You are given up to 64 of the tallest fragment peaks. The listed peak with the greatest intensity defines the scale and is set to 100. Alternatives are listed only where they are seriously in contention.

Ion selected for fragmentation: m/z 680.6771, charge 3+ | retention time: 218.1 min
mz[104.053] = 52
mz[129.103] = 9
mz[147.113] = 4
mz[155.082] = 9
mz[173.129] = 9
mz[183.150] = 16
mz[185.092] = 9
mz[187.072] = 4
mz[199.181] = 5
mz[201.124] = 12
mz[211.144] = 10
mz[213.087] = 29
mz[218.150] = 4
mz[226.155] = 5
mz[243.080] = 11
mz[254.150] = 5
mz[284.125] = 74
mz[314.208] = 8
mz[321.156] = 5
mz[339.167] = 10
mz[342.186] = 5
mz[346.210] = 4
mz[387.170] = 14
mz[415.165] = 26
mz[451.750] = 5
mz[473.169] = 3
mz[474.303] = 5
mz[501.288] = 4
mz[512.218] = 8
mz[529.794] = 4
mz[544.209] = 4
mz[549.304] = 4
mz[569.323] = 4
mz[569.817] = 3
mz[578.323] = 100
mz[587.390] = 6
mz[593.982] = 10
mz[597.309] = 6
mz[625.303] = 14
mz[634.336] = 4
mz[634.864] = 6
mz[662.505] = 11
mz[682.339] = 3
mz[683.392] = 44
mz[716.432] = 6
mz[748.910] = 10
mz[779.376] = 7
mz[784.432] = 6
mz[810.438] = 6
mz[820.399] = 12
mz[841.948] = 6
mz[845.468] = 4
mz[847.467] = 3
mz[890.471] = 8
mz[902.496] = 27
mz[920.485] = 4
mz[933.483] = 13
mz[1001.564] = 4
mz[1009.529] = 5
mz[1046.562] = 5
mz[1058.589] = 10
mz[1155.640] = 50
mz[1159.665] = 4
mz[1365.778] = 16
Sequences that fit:
* (ac)-SMPDAMPLPGVGEELKQAK (0.99)
Monoisotopic mass: 2039.0067 Da | Bonds covered: 17 of 18 | Source protein: S-adenosylhomocysteine hydrolase-like protein 1 (AHCYL1, O43865) | Position in protein: 2-20
Explained peaks:
104.053,immonium M
129.103,y1-H2O
147.113,y1
155.082,PG internal
183.150,PL-CO internal
185.092,PD-CO internal
187.072,DA internal
201.124,y2-NH3
211.144,PL internal
213.087,PD internal
218.150,y2
243.080,b2-H2O
254.150,PGV internal
284.125,PDA internal
342.186,MPL internal
346.210,y3
415.165,MPDA internal
451.750,y8²⁺
473.169,b4
474.303,y4
501.288,y9²⁺
512.218,PDAMP internal
529.794,y10²⁺
544.209,b5
569.323,y11-H2O²⁺
578.323,y11²⁺
587.390,y5
593.982,y17³⁺
625.303,PDAMPL internal
634.864,y12²⁺
683.392,y13²⁺
716.432,y6
748.910,y14²⁺
784.432,y15²⁺
841.948,y16²⁺
845.468,y7
890.471,y17²⁺
902.496,y8
1001.564,y9
1058.589,y10
1155.640,y11
1365.778,y13

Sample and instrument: The biological source of the sample is Homo sapiens. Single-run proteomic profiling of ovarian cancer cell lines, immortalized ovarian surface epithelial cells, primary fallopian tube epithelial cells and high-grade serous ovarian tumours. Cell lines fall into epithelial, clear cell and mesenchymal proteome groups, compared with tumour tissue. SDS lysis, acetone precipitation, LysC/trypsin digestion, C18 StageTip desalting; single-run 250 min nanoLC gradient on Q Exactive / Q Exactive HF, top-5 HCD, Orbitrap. Sample conditions: material: cell line; strain: PEO1. The protease here was trypsin. The technique used to fragment the peptides was HCD.